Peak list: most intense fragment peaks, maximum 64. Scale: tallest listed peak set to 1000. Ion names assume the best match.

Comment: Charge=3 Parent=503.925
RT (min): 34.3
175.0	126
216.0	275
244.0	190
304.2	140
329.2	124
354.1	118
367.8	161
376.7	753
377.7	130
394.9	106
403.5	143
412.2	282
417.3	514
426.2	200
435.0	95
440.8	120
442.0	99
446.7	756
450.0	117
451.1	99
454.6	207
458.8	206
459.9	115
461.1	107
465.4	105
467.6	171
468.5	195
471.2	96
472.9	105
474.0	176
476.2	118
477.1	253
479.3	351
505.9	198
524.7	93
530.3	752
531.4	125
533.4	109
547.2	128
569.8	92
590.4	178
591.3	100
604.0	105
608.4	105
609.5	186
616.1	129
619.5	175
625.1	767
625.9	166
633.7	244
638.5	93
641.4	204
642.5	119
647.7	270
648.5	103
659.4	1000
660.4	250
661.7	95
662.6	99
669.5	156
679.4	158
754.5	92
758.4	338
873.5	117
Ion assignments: y5 659.4 | y11^3 446.7 | b6^2 376.7 | y4 530.3 | y3 417.3 | y6 758.4 | y5+i 660.4 | b7^2 426.2 | y8^2 505.9 | b2 244.0 | y11^2 669.5 | y2 304.2 | b9^2 547.2 | y1 175.0 | y4+i 531.4 | y7 873.5 | b10^2 604.0 | y9^2 569.8
Suggested sequence: D[Carbamidomethyl]AQKHDVELLER, probability 50% / [Carbamidomethyl]-DAQKHDVELLER, probability 35%
The doubt is over which residue is modified.
Observed mass: 1508.753 Da

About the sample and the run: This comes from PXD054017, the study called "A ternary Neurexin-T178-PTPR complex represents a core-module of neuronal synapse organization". The study covers Mus musculus and Rattus norvegicus. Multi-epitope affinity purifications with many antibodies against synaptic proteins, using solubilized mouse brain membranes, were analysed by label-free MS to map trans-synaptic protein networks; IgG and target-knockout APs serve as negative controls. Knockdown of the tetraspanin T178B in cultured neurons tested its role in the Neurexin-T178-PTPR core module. The sample: material: brain membrane fraction; treatment: affinity purification with anti-GBRG2; method: Orbitrap Elite, CID top10. Cleaved with trypsin. The fragments were produced by CID. Low-resolution MS/MS; allow 0.5 m/z on fragment masses.